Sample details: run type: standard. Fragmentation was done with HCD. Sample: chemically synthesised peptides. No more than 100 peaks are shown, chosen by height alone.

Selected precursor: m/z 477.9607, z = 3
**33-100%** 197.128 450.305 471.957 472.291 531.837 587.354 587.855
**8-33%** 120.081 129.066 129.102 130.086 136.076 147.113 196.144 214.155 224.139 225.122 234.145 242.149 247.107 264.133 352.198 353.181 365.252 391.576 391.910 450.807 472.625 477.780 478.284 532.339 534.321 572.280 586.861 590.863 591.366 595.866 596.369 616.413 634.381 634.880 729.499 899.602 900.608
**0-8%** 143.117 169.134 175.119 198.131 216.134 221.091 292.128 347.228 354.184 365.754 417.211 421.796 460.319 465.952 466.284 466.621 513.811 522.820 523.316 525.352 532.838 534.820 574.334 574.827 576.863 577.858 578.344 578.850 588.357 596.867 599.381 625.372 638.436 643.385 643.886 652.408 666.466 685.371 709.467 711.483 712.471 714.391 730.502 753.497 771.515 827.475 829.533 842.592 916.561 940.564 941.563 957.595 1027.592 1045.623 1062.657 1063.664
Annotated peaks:
  147.113 y1 +K
  234.145 y2 +S
  347.228 y3 +L
  616.413 y5 +RL
  729.499 y6 +I
  365.252 y6^2+
  421.796 y7^2+ +I
  899.602 y8 +G
  450.305 y8^2+
  1062.657 y9 +Y
  531.837 y9^2+
  595.866 y10^2+ +Q
  652.408 y11^2+ +I
  242.149 b2 +QI
  643.385 b11^2+
  129.102 y1-H2O
  130.086 y1-NH3
  216.134 y2-H2O
  711.483 y6-H2O
  712.471 y6-NH3
  586.861 y10-H2O^2+
  587.354 y10-NH3^2+
  224.139 b2-H2O
  225.122 b2-NH3
  352.198 b3-H2O
  353.181 b3-NH3
  572.280 b5-H2O
  685.371 b6-H2O
  534.321 b9-H2O^2+
  590.863 b10-H2O^2+
  634.381 b11-H2O^2+
  214.155 a2
  471.957 precursor-H2O^3+
  221.091 int YG
  264.133 int QY-CO
  292.128 int QY
  136.076 imm(Y)
  354.184 b3-NH3 isotope
  365.754 y6^2+ isotope
  450.807 y8^2+ isotope
  472.291 precursor-H2O^3+ isotope
  472.625 precursor-H2O^3+ 2nd isotope
  532.339 y9^2+ isotope
  532.838 y9^2+ 2nd isotope
  534.820 b9-H2O^2+ isotope
  587.855 y10-NH3^2+ isotope
  588.357 y10-NH3^2+ 2nd isotope
  591.366 b10-H2O^2+ isotope
  596.369 y10^2+ isotope
  596.867 y10^2+ 2nd isotope
  634.880 b11-H2O^2+ isotope
  643.886 b11^2+ isotope
  730.502 y6 isotope
  900.608 y8 isotope
  1063.664 y9 isotope
Best hit: QIQYGIIRLLSK 99%
Mods: none | Chemical formula: C66H114N18O17 | Monoisotopic mass: 1430.8609 Da | Mass error: -0.5 ppm | Measured neutral mass: 1430.860 Da | Order not fixed by the main ion series: R8-L9